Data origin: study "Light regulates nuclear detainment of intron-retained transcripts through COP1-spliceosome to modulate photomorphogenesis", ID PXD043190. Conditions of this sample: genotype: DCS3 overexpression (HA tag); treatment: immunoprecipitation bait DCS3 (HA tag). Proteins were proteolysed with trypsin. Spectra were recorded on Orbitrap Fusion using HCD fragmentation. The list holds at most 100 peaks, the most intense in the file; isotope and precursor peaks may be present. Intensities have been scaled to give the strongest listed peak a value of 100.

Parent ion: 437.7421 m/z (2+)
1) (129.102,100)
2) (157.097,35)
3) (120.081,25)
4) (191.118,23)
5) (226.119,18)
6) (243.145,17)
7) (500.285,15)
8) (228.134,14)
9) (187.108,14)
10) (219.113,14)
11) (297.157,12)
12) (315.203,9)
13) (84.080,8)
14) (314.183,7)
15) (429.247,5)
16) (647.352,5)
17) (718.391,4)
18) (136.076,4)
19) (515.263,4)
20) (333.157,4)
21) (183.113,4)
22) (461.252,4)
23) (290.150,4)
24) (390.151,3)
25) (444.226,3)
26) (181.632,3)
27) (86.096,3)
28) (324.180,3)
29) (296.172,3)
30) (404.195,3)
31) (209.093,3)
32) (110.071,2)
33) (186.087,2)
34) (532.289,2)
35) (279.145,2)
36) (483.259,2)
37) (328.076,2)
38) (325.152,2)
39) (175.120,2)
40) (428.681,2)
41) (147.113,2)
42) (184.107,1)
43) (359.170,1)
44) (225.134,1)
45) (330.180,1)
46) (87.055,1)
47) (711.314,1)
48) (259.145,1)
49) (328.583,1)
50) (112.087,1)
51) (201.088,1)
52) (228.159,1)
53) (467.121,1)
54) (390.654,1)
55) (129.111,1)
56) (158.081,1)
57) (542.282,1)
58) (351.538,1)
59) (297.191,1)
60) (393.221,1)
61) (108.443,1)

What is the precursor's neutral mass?
Mass (neutral) 873.470 Da, computed as (m/z − 1.00728) × 2.

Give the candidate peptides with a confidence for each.
GVAFANKPA (confidence 99%)

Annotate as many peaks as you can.
Imm-K-NH3 = 84.080; Imm-N = 87.055; Imm-F = 120.081; a2 = 129.102; b2 = 157.097; internal AN = 186.087; y2 = 187.108; internal AF-CO = 191.118; internal AF = 219.113; b3 = 228.134; internal NK = 243.145; internal AFA = 290.150; y3-H2O = 297.191; internal ANK = 314.183; y3 = 315.203; y6(2+) = 324.180; internal FAN = 333.157; b8(2+) = 393.221; internal AFAN = 404.195; y4 = 429.247; internal FANK = 461.252; y5-NH3 = 483.259; y5 = 500.285; y6 = 647.352; y7 = 718.391

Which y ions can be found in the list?
y2, y3, y4, y5, y6 and y7.

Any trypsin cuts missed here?
Missed sites: 0.